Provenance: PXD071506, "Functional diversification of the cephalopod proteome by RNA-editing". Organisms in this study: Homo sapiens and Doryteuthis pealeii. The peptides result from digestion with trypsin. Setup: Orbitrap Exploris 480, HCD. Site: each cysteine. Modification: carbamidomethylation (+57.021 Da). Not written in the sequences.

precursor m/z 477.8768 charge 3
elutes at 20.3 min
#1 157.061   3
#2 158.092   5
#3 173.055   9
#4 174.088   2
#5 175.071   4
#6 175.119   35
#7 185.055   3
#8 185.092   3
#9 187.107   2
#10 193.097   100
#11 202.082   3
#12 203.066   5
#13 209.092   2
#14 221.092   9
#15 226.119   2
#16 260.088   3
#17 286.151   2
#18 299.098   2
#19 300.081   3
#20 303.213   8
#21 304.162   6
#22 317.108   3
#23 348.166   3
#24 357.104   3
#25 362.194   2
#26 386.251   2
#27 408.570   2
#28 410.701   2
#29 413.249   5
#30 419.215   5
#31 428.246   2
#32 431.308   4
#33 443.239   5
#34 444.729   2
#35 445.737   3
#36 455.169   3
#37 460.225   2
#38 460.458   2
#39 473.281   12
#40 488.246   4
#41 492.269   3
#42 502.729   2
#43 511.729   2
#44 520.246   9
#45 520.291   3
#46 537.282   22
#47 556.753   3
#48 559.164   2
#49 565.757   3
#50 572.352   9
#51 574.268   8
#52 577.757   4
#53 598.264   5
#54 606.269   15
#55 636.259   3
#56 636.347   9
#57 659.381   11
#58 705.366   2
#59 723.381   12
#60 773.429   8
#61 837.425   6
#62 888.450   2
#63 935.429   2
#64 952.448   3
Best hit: GYGDSDNSVSM[Oxidation]KR [secure, 99%]
Molecular formula: C56H90N18O24S
Theoretical neutral mass: 1430.6096 Da
Precursor error: -0.7 ppm
Share of listed intensity explained: 81%
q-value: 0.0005
Measured neutral mass: 1430.609 Da
Order taken from the database: G1-Y2, S10-M11
Interpreted peaks: 193.10 -> a2 | 175.12 -> y1 | 537.28 -> y4 | 606.27 -> y11++ | 473.28 -> y4-CH4SO | 723.38 -> y6 | 659.38 -> y6-CH4SO | 636.35 -> y5 | 173.06 -> internal GD | 572.35 -> y5-CH4SO | 520.25 -> y9++ | 221.09 -> b2 | 574.27 -> y11-CH4SO++ | 303.21 -> y2 | 773.43 -> y7-CH4SO | 837.43 -> y7 | 203.07 -> internal DS | 419.22 -> y7++ | 158.09 -> y1-NH3 | 175.07 -> internal DS-CO | 577.76 -> y10++ | 488.25 -> y9-CH4SO++ | 185.06 -> internal DS-H2O | 952.45 -> y8 | 202.08 -> internal NS | 260.09 -> internal GDS | 317.11 -> internal SDN | 935.43 -> y8-NH3 | 386.25 -> y3-CH4SO | 174.09 -> internal NS-CO | 410.70 -> y7-NH3++ | 299.10 -> internal SDN-H2O | 888.45 -> y8-CH4SO | 362.19 -> y6++ | 705.37 -> y6-H2O | 511.73 -> y9-NH3++ | 187.11 -> internal SV